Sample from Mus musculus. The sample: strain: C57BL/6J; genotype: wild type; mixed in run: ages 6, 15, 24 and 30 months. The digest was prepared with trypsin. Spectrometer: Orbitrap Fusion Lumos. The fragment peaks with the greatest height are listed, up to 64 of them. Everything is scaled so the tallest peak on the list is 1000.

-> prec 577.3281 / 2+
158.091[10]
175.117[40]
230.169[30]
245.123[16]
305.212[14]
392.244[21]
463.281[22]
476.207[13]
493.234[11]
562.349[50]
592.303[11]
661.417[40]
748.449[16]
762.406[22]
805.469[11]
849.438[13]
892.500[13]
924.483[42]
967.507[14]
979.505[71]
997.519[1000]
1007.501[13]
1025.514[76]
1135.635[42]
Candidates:
1. [TMTpro]-SAVVSGSSR: secure, 99%
PTMs: a TMTpro tag on the N-terminus
Formula: C41[13C]7H85N13[15N]2O17
Precursor mass error: -0.6 ppm
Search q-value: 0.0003
Source protein: Keratin, type II cytoskeletal 2 oral (Krt76, Q3UV17)
Residues: 21-29
Taxon: Mus musculus
Matched peaks: y(1)-NH3 (158.091) | y(1) (175.117) | y(2)-NH3 (245.123) | whole tag (305.212) | b(1) (392.244) | b(2) (463.281) | y(5)-NH3 (476.207) | y(5) (493.234) | b(3) (562.349) | y(6) (592.303) | b(4) (661.417) | b(5) (748.449) | y(8) (762.406) | b(6) (805.469) | b(7) (892.500)